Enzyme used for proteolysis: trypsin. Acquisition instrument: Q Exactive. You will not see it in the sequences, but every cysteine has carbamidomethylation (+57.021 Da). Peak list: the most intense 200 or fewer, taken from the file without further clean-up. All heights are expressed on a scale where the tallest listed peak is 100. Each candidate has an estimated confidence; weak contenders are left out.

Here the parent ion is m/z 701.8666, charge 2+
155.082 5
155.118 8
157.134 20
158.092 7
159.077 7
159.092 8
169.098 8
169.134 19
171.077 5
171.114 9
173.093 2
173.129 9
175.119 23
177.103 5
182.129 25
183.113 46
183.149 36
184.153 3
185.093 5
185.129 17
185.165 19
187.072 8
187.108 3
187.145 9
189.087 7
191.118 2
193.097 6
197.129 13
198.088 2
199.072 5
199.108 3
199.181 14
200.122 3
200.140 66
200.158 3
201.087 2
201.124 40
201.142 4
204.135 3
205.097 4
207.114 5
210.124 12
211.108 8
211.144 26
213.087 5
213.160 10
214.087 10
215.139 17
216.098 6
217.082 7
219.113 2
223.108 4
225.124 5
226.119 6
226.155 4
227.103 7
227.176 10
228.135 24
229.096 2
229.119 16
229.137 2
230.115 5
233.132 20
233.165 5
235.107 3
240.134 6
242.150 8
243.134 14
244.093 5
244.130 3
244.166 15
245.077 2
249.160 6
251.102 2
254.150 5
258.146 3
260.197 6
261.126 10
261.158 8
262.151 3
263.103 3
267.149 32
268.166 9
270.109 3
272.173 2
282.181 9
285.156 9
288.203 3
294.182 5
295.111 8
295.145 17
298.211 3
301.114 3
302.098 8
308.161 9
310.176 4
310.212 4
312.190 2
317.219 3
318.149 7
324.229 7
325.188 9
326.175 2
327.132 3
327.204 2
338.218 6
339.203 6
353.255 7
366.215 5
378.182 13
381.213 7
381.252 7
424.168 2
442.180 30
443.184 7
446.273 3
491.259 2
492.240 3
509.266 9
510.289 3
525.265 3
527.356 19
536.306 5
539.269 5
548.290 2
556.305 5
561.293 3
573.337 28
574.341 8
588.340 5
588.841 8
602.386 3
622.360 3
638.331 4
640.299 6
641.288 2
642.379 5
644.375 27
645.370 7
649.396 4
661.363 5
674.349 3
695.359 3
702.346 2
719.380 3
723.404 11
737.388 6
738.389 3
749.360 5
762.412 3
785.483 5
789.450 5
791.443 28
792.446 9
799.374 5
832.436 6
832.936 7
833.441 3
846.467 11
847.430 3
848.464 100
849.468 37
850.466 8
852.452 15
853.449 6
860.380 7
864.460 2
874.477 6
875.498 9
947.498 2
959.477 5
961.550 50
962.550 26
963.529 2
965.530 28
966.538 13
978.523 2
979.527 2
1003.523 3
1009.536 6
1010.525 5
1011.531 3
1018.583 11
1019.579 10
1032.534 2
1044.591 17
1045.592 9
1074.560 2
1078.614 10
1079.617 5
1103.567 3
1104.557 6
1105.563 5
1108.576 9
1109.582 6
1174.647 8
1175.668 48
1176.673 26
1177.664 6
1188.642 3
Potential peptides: {"FFM[+15.9949]IGFAPLTSR": 0.99}
Calculated mass: 1401.7115 Da; Bond coverage: 8 of 11
Fragment assignments:
mz,ion
175.119,y1 +R
262.151,y2 +S
573.337,y5 +PLT
644.375,y6 +A
791.443,y7 +F
848.464,y8 +G
961.550,y9 +I
1108.576,y10 +M[+15.9949]
295.145,b2 +FF
442.180,b3 +M[+15.9949]
158.092,y1-NH3
556.305,y5-NH3
1044.591,y10-CH4SO
378.182,b3-CH4SO
424.168,b3-H2O
548.290,b5-CH4SO
695.359,b6-CH4SO
267.149,a2
282.181,APL internal
294.182,PLT-H2O internal
312.190,PLT internal
318.149,M[+15.9949]IG internal
443.184,b3 isotope
574.341,y5 isotope
792.446,y7 isotope
849.468,y8 isotope
850.466,y8 2nd isotope
962.550,y9 isotope
1045.592,y10-CH4SO isotope
1109.582,y10 isotope